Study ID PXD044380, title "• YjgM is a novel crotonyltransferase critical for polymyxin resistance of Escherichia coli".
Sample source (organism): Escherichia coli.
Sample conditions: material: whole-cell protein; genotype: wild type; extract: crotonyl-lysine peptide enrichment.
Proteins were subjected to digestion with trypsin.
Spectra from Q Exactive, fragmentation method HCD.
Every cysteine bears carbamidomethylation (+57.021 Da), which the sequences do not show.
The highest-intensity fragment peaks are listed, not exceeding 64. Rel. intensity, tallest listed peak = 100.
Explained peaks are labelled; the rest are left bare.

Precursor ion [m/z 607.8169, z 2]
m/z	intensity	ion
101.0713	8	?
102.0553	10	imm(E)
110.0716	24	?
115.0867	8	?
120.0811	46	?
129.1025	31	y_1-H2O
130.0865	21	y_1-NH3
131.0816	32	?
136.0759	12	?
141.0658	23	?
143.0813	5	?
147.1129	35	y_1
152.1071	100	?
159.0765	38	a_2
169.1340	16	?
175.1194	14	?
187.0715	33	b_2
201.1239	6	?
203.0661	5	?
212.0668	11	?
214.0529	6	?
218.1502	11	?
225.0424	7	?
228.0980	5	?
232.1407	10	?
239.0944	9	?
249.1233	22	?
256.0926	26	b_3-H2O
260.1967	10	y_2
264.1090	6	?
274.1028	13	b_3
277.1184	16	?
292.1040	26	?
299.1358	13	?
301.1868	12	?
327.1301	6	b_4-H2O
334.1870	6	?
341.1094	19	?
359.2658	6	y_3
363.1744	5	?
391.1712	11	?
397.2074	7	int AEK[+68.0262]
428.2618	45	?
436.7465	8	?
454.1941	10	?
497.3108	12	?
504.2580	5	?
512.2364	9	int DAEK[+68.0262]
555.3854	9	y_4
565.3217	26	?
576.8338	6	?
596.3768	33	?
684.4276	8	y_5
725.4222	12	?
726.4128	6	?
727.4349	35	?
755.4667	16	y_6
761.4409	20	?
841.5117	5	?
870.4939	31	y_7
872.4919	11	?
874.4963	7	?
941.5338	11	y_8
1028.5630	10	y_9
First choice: ADSADAEK[+68.0262]VIK, near certain
Formula: C52H87N13O20; Theoretical neutral mass: 1213.6190 Da; Precursor error: +0.2 ppm; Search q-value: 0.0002; Species: Escherichia coli; Order not fixed by the main ion series: A1-D2